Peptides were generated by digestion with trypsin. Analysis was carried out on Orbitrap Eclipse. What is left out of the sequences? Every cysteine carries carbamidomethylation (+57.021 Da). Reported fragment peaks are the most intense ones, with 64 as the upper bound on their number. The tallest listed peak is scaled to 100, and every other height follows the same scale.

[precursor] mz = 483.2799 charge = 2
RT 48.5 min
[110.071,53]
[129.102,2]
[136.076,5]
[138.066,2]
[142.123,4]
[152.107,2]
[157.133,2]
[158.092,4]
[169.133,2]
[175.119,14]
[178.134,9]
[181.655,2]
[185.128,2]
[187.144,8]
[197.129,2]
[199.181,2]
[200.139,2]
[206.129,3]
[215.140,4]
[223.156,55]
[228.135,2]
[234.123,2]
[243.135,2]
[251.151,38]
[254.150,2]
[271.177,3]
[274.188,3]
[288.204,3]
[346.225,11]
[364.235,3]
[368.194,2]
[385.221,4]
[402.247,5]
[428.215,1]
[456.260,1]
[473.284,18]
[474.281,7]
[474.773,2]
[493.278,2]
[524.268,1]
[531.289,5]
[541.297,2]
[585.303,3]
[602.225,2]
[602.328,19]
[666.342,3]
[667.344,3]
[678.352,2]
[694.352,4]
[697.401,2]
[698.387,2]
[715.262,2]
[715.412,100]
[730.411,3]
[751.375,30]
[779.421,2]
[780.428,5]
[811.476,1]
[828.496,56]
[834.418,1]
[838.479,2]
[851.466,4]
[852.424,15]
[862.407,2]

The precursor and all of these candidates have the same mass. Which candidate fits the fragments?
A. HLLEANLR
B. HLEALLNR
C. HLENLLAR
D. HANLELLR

HLLEANLR, listed as A.

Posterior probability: 99%
Fragment annotation:
110.071 → imm H
158.092 → y1-NH3+
175.119 → y1+
200.139 → NL-CO internal
223.156 → a2+
228.135 → NL internal
243.135 → LE internal
251.151 → b2+
271.177 → y2-NH3+
288.204 → y2+
346.225 → b3-H2O+
364.235 → b3+
385.221 → y3-NH3+
402.247 → y3+
428.215 → LEAN internal
456.260 → y4-NH3+
473.284 → y4+
474.281 → precursor-H2O++
474.773 → precursor-NH3++
493.278 → b4+
585.303 → y5-NH3+
602.328 → y5+
678.352 → b6+
697.401 → y6-H2O+
698.387 → y6-NH3+
715.412 → y6+
811.476 → y7-NH3+
828.496 → y7+
Likely interfering peptide: LTGYENLR, charge 2, m/z 483.26; its peaks: b2+ 215.140, y4+ 531.289, y5+ 694.352, y6+ 751.375, y7+ 852.424